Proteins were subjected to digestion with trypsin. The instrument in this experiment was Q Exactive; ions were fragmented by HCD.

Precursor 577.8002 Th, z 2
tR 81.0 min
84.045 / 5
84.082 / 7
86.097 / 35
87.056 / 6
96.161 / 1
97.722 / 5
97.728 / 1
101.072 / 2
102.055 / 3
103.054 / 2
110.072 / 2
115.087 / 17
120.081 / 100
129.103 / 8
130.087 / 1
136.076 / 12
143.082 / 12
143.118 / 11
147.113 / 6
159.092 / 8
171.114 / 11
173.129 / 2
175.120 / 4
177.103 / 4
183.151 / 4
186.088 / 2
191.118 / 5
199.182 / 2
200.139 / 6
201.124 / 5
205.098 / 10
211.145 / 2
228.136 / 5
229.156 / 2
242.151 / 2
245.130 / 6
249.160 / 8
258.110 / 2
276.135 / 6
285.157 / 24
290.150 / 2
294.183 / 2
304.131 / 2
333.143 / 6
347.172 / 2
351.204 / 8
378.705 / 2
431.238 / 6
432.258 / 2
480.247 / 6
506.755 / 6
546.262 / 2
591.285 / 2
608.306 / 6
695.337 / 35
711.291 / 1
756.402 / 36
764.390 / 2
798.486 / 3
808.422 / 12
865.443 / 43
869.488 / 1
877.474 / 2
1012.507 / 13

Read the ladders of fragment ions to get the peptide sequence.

The 2+ precursor ion, m/z 577.8002, has neutral mass 1153.586 Da.

y ions in order from the C-terminus, measured from water plus a proton (19.018):
y1 147.113: +128.095 = K
y2 294.183: +147.070 = F
y3 351.204: +57.021 = G
y4 480.247: +129.043 = E
y5 608.306: +128.059 = Q
y6 695.337: +87.031 = S
y7 808.422: +113.085 = L/I
y8 865.443: +57.021 = G
y9 1012.507: +147.064 = F
The last y ion falls 142.09 short of MH+, which corresponds to maybe A + A

The b series goes from the N-terminus, and its starting value is a proton (1.007):
b2 143.082: +142.075 = maybe A + A
b3 290.150: +147.068 = F
b4 347.172: +57.022 = G

What the steps support is [142.075]FGLSQEGFK; they leave the rest open. Each L may be isoleucine.

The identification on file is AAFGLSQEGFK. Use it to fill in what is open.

142.075 = AA (calculated 142.074)
Calculated mass 1153.577 Da; observed 1153.586 Da.

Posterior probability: 99%
Ions assigned: 120.081 (Imm-F) | 865.443 (y8) | 86.097 (Imm-L/I) | 695.337 (y6) | 115.087 (a2) | 1012.507 (y9) | 143.082 (b2) | 808.422 (y7) | 143.118 (int GL-CO) | 171.114 (int GL) | 205.098 (int FG) | 351.204 (y3) | 129.103 (y1-H2O) | 84.082 (Imm-K-NH3) | 506.755 (y9++) | 608.306 (y5) | 480.247 (y4) | 276.135 (int AFG) | 147.113 (y1) | 84.045 (Imm-E-H2O) | 201.124 (int LS) | 177.103 (int FG-CO) | 102.055 (Imm-E) | 290.150 (b3) | 347.172 (b4) | 258.110 (int QE) | 591.285 (y5-NH3) | 294.183 (y2) | 173.129 (int LS-CO) | 101.072 (Imm-Q) | 130.087 (y1-NH3)